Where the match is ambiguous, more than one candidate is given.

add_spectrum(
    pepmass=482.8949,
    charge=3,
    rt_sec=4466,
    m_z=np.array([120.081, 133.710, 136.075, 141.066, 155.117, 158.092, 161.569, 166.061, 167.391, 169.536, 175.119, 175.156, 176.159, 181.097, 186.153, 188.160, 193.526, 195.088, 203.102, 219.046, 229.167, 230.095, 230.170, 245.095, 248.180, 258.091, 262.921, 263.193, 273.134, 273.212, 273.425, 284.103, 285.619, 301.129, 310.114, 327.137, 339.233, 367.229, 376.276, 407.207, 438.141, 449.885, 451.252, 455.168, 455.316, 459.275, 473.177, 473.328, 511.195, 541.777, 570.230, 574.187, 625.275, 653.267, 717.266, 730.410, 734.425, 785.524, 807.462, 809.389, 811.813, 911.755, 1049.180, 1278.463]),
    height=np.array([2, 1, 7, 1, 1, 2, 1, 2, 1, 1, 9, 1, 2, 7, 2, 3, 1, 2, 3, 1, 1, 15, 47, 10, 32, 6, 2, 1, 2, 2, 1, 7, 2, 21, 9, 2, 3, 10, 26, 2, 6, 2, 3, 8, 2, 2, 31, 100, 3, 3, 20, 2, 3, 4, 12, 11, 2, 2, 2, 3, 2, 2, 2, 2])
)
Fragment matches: 376.276 y1 +K(+229.16) | 473.328 y2 +P | 730.410 y4 +PC(+57.02) | 301.129 b2 +YH | 473.177 b4 +GD | 570.230 b5 +P | 285.619 b5++ | 717.266 b6 +M(+15.99) | 455.316 y2-H2O | 455.168 b4-H2O | 653.267 b6-CH4SO | 273.134 a2 | 195.088 internal HG | 230.095 internal PC(+57.02)-CO | 245.095 internal PM(+15.99) | 258.091 internal PC(+57.02) | 310.114 internal HGD | 136.075 Y immonium | 230.170 tag ion
Suggested sequence: YHGDPM(+15.99)PC(+57.02)PK(+229.16)
Match confidence: very high
Not ruled out: none in contention
Share of listed intensity explained: 69% | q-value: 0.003 | Protein match: Complement C1s subcomponent (C1S, P09871) | Protein's organism: Homo sapiens | Residues whose order the peaks leave open: Y1-H2, G3-D4, P7-C8

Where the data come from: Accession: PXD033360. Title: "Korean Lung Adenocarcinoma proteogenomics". Species sampled: Homo sapiens. The peptides come from proteins digested with trypsin. Fragment spectra were generated by HCD and measured on Q Exactive.